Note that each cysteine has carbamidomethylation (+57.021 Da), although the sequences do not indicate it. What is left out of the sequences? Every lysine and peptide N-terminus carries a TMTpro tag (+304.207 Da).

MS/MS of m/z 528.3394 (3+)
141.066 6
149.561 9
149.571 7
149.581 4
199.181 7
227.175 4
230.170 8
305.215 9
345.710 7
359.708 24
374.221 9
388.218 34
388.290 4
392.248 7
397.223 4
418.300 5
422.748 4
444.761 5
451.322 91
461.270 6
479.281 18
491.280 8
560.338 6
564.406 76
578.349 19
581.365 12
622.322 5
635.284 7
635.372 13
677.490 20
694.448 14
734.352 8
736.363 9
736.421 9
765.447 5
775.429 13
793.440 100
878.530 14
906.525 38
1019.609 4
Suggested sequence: SSVGTGLLLK
Confidence: almost certain, 99%
PTMs: only the fixed ones
Monoisotopic mass: 1581.9951 Da
Precursor mass error: +0.8 ppm
Intensity explained: 71%
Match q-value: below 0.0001
Organism: Mus musculus
Residues the ladder does not order: none
Peak assignments: 793.440 is b6+, 451.322 is y1+, 564.406 is y2+, 906.525 is b7+, 677.490 is y3+, 578.349 is b3+, 479.281 is b2+, 878.530 is a7+, 775.429 is b6-H2O+, 635.372 is b4+, 736.421 is b5+, 305.215 is tag ion, 199.181 is int(LL-CO), 392.248 is b1+, 461.270 is b2-H2O+, 560.338 is b3-H2O+, 765.447 is a6+, 227.175 is int(LL), 1019.609 is b8+

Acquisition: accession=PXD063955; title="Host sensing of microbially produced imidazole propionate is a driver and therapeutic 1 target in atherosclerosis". Material from Mus musculus was analysed. Proteins were subjected to digestion with trypsin. Precursors were fragmented using HCD; instrument: Orbitrap Fusion.